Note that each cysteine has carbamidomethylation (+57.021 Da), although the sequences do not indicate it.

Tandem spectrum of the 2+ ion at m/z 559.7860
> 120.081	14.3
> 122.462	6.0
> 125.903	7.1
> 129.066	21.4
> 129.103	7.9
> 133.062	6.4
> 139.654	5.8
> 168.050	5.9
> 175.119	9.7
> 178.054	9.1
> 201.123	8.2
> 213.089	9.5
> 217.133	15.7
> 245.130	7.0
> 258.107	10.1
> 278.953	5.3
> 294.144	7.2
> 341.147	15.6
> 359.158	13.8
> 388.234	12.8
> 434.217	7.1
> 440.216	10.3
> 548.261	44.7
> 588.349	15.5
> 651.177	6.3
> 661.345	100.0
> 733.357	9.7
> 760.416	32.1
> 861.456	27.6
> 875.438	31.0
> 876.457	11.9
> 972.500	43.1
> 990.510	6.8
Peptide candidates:
  GAETVLNQMR | 99%
Modifications: none
Chemical formula: C45H79N15O16S
Calculated mass: 1117.5550 Da
Bonds covered: 7 of 9
Source protein: Heterogeneous nuclear ribonucleoprotein U-like protein 2 (HNRNPUL2, Q1KMD3)
Organism: Homo sapiens
Termini: one end was not made by the enzyme
Order not fixed by the main ion series: G1-A2, Q8-M9
Identified fragments:
175.12 → y1
434.22 → y3
548.26 → y4
661.35 → y5
760.42 → y6
861.46 → y7
990.51 → y8
129.07 → b2
258.11 → b3
359.16 → b4
972.50 → y8-H2O
341.15 → b4-H2O
440.22 → b5-H2O
201.12 → internal TV

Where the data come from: Species: Homo sapiens. The proteins had been digested by trypsin. The mass spectrometer was LTQ Orbitrap Elite. The software merged each recognised isotope cluster into one peak at charge 1.